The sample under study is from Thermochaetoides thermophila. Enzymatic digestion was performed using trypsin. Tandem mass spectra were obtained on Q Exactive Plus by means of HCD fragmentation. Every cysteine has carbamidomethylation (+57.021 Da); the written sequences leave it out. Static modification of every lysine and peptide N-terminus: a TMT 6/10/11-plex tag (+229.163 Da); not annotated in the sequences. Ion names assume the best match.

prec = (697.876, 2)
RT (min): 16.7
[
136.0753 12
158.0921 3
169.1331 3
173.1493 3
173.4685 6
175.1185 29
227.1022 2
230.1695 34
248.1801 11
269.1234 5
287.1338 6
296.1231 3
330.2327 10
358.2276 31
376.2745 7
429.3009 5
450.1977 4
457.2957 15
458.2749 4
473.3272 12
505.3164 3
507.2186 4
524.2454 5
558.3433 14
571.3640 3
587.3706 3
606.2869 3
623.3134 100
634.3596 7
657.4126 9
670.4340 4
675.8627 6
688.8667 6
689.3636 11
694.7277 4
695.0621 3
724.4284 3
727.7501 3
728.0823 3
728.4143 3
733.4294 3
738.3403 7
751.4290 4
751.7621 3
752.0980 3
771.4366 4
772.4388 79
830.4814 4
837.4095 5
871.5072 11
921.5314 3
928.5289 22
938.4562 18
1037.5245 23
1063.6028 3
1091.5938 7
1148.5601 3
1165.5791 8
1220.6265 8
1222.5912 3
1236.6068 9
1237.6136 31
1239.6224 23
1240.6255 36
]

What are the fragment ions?
imm Y 136.0753
y1-NH3 158.0921
y1 175.1185
tag ion 230.1695
y2-NH3 287.1338
a1 330.2327
b1 358.2276
a2 429.3009
y3-NH3 450.1977
b2 457.2957
y4-NH3 507.2186
y4 524.2454
b3 558.3433
y5-NH3 606.2869
y5 623.3134
b4 657.4126
precursor-H2O++ 688.8667
precursor-NH3++ 689.3636
y6 738.3403
b5 772.4388
y7 837.4095
b6 871.5072
b7 928.5289
y8 938.4562
y9 1037.5245
a8 1063.6028
b8 1091.5938
b9 1220.6265

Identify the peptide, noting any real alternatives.
QVTVDVGYER
P(correct): 0.99

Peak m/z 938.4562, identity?
m/z 938.4562: y8, the last 8 residues (TVDVGYER), charge 1+.

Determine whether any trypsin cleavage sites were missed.
Missed sites: 0.

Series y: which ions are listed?
y1, y4, y5, y6, y7, y8 and y9.

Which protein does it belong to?
Actin-related protein 3 (CTHT_0004610, G0RXX3, Chaetomium thermophilum), residues 285 to 294.